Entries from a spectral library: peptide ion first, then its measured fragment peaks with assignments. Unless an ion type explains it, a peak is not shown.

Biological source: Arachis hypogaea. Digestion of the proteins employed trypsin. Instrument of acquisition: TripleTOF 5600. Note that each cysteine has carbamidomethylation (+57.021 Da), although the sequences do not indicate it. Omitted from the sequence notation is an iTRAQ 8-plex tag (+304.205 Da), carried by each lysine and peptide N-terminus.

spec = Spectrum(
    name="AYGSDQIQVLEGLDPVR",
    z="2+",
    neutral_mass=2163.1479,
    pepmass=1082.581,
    msms={136.078: (6, "immonium Y"), 175.117: (11, "y1"), 348.249: (5, "a1"), 353.230: (6, "y3-H2O"), 354.216: (6, "y3-NH3"), 371.239: (100, "y3"), 376.245: (36, "b1"), 486.259: (6, "y4"), 539.321: (9, "b2"), 596.342: (7, "b3"), 656.386: (15, "y6"), 683.361: (4, "b4"), 785.417: (8, "y7"), 881.461: (4, "y8-NH3"), 1011.546: (6, "a7"), 1039.545: (7, "b7"), 1074.075: (7, "prec-NH3 2+"), 1125.647: (6, "y10"), 1167.585: (7, "b8"), 1249.640: (4, "b9-NH3"), 1349.753: (13, "y12-NH3"), 1366.761: (15, "y12"), 1379.761: (6, "b10")}
)
Confidence: confident, 99%